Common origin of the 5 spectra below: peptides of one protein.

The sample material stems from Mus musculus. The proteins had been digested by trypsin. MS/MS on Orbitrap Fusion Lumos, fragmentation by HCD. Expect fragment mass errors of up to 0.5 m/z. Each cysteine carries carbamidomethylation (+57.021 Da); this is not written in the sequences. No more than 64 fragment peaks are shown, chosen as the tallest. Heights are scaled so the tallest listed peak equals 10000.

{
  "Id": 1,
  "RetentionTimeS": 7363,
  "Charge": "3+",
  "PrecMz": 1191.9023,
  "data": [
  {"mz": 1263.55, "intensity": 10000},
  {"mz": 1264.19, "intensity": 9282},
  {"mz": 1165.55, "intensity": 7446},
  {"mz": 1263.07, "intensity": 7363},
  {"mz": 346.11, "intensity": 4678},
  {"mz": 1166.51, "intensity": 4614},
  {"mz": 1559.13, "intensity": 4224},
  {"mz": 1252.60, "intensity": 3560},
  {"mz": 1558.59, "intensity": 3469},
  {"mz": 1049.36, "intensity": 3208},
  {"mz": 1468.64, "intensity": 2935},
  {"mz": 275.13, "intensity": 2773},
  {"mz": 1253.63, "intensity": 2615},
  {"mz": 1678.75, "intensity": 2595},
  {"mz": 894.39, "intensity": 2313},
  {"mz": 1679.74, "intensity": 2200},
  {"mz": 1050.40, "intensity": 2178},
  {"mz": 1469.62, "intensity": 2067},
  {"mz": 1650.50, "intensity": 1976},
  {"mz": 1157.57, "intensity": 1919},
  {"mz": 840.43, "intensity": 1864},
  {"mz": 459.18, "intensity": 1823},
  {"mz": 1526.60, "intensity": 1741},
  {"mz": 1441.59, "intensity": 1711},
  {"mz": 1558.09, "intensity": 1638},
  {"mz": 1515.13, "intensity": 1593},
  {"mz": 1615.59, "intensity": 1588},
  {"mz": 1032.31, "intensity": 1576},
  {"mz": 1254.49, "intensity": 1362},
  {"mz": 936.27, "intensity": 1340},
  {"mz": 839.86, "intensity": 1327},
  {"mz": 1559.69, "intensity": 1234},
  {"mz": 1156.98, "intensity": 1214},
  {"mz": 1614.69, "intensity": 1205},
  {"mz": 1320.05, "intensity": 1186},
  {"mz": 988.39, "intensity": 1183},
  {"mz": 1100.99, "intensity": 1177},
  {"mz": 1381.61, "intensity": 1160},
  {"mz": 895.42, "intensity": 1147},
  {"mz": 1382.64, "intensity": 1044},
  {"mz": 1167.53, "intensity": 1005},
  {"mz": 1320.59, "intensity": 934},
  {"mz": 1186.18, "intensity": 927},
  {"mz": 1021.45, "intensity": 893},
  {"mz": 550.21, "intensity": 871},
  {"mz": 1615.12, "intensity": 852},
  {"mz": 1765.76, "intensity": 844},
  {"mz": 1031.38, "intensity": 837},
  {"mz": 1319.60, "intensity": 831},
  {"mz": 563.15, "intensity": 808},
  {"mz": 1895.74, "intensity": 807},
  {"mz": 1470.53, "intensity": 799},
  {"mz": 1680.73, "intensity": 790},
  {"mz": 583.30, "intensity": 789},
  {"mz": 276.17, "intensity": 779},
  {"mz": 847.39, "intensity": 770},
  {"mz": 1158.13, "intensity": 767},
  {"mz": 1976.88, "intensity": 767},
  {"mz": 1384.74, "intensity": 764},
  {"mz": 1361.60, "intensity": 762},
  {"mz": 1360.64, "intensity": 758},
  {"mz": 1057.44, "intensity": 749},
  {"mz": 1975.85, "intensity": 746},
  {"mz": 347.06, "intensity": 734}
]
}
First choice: NCALSM(+15.99)DQIPDLHSPLSPISESPSSPAYSTVTR
Reliability: firm
Close rivals: none in contention
Identified fragments:
| m/z | ion |
|---|---|
| 275.13 | b2 |
| 276.17 | y2 |
| 346.11 | b3 |
| 459.18 | b4 |
| 563.15 | y5 |
| 583.30 | y11^2 |
| 839.86 | y16^2 |
| 894.39 | y8 |
| 895.42 | y8 13C |
| 936.27 | b8 |
| 1021.45 | a9 |
| 1031.38 | b9-H2O |
| 1032.31 | y20^2 or b9-NH3 |
| 1049.36 | b9 |
| 1050.40 | b9 13C |
| 1100.99 | y21^2 |
| 1157.57 | y22^2 |
| 1165.55 | y11 |
| 1166.51 | y11 13C |
| 1186.18 | prec-H2O^3 |
| 1252.60 | y12 |
| 1263.55 | y24^2 |
| 1320.05 | y25^2 |
| 1381.61 | y13 |
| 1382.64 | y13 13C |
| 1441.59 | y27^2 |
| 1468.64 | y14 |
| 1469.62 | y14 13C |
| 1515.13 | y28^2 |
| 1558.59 | y29^2 |
| 1614.69 | y30^2 |
| 1650.50 | y31^2 |
| 1678.75 | y16 |
| 1679.74 | y16 13C |
| 1765.76 | y17 |
| 1895.74 | b17 |

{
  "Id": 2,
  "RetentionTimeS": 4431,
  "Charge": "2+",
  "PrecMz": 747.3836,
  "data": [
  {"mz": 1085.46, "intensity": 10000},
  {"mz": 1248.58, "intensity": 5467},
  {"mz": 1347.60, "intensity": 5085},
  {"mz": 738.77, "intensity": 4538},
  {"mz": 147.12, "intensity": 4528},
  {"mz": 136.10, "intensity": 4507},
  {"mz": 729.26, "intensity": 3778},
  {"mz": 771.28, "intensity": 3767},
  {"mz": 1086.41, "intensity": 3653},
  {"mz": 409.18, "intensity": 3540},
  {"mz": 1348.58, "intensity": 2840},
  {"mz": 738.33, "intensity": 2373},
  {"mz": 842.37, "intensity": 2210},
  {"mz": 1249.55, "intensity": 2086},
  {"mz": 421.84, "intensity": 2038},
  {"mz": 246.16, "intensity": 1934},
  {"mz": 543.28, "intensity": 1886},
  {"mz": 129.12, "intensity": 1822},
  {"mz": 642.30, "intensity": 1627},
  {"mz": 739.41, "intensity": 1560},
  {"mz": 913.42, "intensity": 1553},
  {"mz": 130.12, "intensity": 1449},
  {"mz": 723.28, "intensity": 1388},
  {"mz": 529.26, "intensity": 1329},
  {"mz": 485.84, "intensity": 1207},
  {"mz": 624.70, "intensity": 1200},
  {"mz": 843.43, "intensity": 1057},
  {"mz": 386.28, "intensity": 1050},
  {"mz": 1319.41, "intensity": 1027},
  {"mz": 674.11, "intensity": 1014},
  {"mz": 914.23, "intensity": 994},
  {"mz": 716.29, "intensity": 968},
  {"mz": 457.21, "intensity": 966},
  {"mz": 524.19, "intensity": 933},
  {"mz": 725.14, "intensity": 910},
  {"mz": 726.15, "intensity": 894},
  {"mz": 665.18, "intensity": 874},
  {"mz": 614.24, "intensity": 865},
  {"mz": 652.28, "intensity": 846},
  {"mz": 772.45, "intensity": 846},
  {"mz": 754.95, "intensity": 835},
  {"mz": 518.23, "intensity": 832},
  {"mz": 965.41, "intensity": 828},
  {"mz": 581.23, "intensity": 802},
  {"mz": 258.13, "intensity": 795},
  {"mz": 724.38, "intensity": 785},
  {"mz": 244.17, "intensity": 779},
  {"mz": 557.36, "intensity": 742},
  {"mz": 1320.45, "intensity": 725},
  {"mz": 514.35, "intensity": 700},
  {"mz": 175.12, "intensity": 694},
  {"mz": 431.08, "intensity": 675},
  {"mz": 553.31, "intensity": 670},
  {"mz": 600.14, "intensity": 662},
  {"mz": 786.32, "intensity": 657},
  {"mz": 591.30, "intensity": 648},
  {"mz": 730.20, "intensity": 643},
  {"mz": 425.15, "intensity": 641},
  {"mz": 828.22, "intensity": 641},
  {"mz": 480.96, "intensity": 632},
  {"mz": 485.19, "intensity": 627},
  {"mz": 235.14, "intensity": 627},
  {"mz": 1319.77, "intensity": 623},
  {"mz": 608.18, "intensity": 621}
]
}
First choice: RTAAELEAAGDYVK
Reliability: firm
Close rivals: none in contention
Identified fragments:
| m/z | ion |
|---|---|
| 129.12 | a1 or y1-H2O |
| 136.10 | immonium Y |
| 147.12 | y1 |
| 246.16 | y2 |
| 258.13 | b2 |
| 386.28 | b7^2 |
| 409.18 | y3 |
| 421.84 | b8^2 |
| 457.21 | b9^2 |
| 485.84 | b10^2 |
| 524.19 | y4 |
| 529.26 | b5 |
| 543.28 | b11^2 |
| 581.23 | y5 |
| 614.24 | a6 |
| 624.70 | b12^2 |
| 642.30 | b6 |
| 652.28 | y6 |
| 723.28 | y7 |
| 724.38 | y7 13C |
| 738.33 | prec-H2O^2 |
| 771.28 | b7 |
| 772.45 | b7 13C |
| 842.37 | b8 |
| 843.43 | b8 13C |
| 913.42 | b9 |
| 914.23 | b9 13C |
| 965.41 | y9 |
| 1085.46 | b11 |
| 1086.41 | b11 13C |
| 1248.58 | b12 |
| 1249.55 | b12 13C |
| 1347.60 | b13 |
| 1348.58 | b13 13C |

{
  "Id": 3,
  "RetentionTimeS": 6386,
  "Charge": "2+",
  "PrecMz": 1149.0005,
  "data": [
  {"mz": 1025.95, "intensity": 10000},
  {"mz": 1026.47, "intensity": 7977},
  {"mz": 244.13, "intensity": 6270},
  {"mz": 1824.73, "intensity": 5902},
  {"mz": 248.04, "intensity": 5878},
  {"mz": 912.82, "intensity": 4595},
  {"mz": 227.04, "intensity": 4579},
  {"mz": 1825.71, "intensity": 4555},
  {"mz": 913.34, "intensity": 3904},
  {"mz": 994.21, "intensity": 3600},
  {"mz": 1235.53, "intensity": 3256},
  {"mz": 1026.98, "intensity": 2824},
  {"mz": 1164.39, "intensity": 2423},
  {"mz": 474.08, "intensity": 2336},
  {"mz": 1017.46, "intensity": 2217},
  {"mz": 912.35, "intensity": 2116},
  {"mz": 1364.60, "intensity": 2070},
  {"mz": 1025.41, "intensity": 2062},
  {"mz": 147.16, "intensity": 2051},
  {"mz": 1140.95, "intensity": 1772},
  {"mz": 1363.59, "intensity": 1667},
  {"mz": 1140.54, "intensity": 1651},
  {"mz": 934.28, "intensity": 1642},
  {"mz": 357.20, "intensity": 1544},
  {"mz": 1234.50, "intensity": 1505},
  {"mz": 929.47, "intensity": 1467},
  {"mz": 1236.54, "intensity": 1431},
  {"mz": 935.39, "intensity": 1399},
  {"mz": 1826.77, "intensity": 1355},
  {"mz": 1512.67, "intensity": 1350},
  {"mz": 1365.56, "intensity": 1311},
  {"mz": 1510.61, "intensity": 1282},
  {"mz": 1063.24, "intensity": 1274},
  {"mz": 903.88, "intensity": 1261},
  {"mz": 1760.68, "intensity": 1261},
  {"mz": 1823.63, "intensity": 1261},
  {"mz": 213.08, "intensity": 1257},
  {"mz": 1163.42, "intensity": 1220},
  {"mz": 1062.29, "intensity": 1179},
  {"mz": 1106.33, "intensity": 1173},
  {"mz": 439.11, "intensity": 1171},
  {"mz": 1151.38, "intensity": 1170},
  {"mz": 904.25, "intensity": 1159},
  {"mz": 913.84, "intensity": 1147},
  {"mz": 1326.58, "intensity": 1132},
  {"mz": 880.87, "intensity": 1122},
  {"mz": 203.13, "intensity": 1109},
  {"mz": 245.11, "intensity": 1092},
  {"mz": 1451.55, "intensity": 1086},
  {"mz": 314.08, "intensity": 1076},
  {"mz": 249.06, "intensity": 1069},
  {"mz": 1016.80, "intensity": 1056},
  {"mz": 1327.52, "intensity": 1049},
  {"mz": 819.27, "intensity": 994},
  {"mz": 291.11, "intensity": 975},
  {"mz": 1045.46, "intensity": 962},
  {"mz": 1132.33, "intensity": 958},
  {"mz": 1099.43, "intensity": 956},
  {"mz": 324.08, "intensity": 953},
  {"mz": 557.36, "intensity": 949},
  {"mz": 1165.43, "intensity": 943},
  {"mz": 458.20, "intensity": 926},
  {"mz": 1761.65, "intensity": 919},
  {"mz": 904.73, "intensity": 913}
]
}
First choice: SCPEPDTFEATQDDM(+15.99)VTLPK
Reliability: firm
Close rivals: none in contention
Identified fragments:
| m/z | ion |
|---|---|
| 147.16 | y1 |
| 244.13 | y2 |
| 248.04 | b2 |
| 357.20 | y3 |
| 458.20 | y4 |
| 474.08 | b4 |
| 557.36 | y5 |
| 819.27 | y7 |
| 912.82 | y16^2 |
| 934.28 | b8 |
| 1025.95 | y18^2 |
| 1045.46 | y9-NH3 or b9-H2O |
| 1063.24 | b9 |
| 1163.42 | y10 |
| 1234.50 | y11 |
| 1235.53 | b11 |
| 1236.54 | b11 13C |
| 1363.59 | y12 |
| 1510.61 | y13 |

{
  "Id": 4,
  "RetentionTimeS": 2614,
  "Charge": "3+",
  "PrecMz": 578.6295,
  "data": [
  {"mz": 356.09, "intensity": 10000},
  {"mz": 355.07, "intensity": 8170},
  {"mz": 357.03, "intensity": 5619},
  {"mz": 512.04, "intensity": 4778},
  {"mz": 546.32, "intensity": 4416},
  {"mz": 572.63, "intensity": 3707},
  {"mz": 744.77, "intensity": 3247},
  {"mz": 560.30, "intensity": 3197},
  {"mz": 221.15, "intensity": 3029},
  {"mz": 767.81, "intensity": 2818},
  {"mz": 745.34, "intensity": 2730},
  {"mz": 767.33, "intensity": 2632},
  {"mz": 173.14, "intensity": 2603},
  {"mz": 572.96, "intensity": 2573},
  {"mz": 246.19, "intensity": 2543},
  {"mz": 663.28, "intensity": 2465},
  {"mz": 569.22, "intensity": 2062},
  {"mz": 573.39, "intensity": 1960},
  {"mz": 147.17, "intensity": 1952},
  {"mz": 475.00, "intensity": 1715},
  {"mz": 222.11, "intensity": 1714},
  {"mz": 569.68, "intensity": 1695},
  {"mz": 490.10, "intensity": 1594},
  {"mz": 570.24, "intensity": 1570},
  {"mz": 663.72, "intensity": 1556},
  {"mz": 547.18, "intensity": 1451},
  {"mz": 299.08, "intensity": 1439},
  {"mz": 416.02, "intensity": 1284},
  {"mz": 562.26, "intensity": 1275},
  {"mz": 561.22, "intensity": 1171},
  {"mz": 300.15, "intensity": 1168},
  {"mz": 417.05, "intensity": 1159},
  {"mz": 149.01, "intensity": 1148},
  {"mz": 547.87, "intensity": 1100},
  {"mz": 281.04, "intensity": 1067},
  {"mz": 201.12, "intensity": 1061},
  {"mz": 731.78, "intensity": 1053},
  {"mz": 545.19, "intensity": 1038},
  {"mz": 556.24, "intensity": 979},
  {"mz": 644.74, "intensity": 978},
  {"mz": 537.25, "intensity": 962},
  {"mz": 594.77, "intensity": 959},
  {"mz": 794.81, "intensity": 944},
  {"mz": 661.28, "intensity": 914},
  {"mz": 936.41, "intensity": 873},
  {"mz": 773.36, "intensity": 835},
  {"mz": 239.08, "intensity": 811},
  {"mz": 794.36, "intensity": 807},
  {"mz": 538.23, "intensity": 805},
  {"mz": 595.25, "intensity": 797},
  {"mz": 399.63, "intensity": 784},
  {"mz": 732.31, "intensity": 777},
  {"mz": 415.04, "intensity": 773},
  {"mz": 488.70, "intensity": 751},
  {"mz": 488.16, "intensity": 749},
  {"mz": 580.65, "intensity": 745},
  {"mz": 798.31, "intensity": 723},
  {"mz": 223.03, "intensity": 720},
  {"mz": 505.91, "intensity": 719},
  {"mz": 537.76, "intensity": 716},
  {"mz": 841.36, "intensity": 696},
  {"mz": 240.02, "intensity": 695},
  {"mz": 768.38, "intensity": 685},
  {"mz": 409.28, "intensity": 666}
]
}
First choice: TVAHHGGLYHTNAEVK
Reliability: firm
Close rivals: none in contention
Identified fragments:
| m/z | ion |
|---|---|
| 147.17 | y1 |
| 173.14 | a2 |
| 201.12 | b2 |
| 246.19 | y2 |
| 399.63 | y7^2 |
| 409.28 | b4 |
| 512.04 | y14^3 |
| 537.25 | b10^2 |
| 545.19 | y15^3 |
| 546.32 | b5 |
| 547.18 | b5 13C |
| 560.30 | y5 |
| 561.22 | y5 13C |
| 572.63 | prec-H2O^3 |
| 594.77 | y11^2 |
| 644.74 | b12^2 |
| 661.28 | y6 |
| 663.28 | y12^2 |
| 731.78 | y13^2 |
| 744.77 | b14^2 |
| 767.81 | y14^2 |
| 773.36 | b8 |
| 794.81 | b15^2 |
| 798.31 | y7 |
| 936.41 | b9 |

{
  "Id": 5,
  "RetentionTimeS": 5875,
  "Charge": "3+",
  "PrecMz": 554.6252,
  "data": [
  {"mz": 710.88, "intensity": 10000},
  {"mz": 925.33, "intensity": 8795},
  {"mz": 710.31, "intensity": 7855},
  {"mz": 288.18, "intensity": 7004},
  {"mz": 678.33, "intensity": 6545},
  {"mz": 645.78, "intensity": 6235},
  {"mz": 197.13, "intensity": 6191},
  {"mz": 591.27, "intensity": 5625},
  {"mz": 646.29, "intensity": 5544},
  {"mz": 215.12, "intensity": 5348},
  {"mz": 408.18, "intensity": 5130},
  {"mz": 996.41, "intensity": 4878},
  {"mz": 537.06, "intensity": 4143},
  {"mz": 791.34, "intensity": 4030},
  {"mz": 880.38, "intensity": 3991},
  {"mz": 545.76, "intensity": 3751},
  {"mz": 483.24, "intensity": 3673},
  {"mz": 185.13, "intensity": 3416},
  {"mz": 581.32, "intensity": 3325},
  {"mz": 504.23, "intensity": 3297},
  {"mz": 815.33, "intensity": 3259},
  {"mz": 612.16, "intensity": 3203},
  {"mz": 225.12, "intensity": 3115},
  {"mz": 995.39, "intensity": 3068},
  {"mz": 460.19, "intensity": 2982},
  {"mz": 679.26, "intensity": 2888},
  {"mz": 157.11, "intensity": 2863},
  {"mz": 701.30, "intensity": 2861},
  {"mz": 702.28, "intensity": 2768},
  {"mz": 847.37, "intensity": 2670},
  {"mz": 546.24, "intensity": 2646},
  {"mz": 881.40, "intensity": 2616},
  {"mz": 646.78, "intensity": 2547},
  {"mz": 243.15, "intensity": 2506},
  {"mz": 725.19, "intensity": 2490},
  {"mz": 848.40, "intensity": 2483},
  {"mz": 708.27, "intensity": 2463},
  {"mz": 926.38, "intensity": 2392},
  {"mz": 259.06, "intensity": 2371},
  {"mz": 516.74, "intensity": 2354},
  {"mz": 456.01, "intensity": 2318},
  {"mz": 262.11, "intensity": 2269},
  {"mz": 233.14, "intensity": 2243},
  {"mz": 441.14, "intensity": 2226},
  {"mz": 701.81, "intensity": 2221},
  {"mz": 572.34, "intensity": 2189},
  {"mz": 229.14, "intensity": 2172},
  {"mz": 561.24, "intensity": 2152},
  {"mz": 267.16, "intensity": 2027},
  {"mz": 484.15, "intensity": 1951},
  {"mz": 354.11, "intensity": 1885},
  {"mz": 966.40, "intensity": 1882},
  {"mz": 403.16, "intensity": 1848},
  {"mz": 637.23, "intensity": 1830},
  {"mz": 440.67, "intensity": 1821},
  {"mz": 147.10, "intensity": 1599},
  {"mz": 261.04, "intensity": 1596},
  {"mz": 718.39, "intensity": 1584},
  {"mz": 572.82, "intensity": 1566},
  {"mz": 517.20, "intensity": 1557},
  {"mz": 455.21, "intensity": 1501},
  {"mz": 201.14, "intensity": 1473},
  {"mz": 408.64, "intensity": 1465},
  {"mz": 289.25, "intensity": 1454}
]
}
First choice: ELEEELKLSSTDLR
Reliability: firm
Close rivals: none in contention
Identified fragments:
| m/z | ion |
|---|---|
| 157.11 | y1-H2O |
| 215.12 | a2 |
| 225.12 | b2-H2O |
| 243.15 | b2 |
| 288.18 | y2 |
| 354.11 | b3-H2O |
| 403.16 | y3 |
| 460.19 | y8^2 |
| 504.23 | y4 |
| 516.74 | y9^2 |
| 572.34 | y10-H2O^2 |
| 581.32 | y10^2 |
| 591.27 | y5 |
| 645.78 | y11^2 |
| 678.33 | y6 |
| 679.26 | y6 13C |
| 710.31 | y12^2 |
| 791.34 | y7 |

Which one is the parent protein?
SH2 domain-containing protein 3C (Sh2d3c, Q9QZS8).

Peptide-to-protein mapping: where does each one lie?
SCPEPDTFEATQDDMVTLPK (43-62), RTAAELEAAGDYVK (167-180), ELEEELKLSSTDLR (198-211), NCALSMDQIPDLHSPLSPISESPSSPAYSTVTR (387-419), TVAHHGGLYHTNAEVK (779-794).

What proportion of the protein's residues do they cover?
97 out of 854 residues (11%).